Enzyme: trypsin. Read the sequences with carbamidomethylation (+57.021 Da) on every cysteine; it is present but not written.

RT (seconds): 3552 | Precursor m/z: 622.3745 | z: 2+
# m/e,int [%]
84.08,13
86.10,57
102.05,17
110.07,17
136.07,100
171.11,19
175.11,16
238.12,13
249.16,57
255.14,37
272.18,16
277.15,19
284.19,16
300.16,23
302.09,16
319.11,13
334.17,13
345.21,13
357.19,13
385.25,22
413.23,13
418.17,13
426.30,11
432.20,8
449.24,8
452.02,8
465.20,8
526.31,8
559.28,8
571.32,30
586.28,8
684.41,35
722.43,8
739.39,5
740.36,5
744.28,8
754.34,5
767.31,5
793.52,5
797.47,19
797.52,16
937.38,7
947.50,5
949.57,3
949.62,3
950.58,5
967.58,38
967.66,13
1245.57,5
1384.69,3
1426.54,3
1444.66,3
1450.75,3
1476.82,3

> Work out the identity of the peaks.
y1 at 175.11; y2 at 272.18; y3 at 385.25; y5 at 571.32; y6 at 684.41; y7 at 797.47; y9 at 967.58; b2 at 277.15; b3 at 334.17; y2-NH3 at 255.14; y9-H2O at 949.57; y9-NH3 at 950.58; a2 at 249.16; int. LG at 171.11; int. LGL at 284.19; int. LLGE at 413.23; imm. L/I at 86.10; imm. E at 102.05

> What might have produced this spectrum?
- YLGLLLGELPR (prob. 0.99)

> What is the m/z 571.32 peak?
m/z 571.32 is labelled y5, which refers to the last 5 residues (GELPR), charge 1+.

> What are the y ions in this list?
y1, y2, y3, y5, y6, y7 and y9.

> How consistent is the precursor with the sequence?
Calc. m/z 622.3741, error +0.7 ppm.